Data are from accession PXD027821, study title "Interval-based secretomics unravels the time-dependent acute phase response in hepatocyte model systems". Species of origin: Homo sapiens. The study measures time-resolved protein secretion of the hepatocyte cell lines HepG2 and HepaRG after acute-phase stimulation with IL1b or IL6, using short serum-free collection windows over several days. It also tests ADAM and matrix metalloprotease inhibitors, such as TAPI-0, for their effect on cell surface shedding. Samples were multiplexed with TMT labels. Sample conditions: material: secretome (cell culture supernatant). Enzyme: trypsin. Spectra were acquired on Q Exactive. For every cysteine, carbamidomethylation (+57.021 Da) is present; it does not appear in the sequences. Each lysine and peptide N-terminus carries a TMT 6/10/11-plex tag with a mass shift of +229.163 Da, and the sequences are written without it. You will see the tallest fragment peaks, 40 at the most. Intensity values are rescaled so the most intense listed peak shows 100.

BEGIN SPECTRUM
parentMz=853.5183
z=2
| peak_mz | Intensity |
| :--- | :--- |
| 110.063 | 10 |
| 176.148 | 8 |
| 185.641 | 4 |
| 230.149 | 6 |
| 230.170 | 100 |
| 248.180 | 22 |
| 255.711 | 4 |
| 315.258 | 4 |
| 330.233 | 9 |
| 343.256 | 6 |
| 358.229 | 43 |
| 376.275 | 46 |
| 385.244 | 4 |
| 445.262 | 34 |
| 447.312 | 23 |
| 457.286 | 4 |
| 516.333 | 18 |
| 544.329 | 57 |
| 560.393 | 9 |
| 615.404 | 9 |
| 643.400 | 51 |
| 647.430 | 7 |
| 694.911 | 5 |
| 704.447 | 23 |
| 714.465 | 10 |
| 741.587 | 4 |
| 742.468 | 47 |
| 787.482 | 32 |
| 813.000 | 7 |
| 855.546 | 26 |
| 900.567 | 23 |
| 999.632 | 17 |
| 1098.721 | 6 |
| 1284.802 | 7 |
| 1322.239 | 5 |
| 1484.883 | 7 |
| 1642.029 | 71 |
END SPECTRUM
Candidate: QSVVVLM(ox)GSLAK
Confidence: 99%
Elemental formula: C70[13C]8H138N16[15N]2O21S; Calculated monoisotopic mass: 1705.0214 Da; Matched intensity: 74%; Bonds covered: 11 of 11; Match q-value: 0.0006
Explained peaks: cleaved tag (230.170), a1 (330.233), b1 (358.229), y1 (376.275), int SVVV (385.244), b2 (445.262), y2 (447.312), a3 (516.333), b3 (544.329), y3 (560.393), a4 (615.404), b4 (643.400), y4 (647.430), y5 (704.447), b5 (742.468), y6-CH4SO (787.482), b6 (855.546), y7-CH4SO (900.567), y11-CH4SO (1284.802)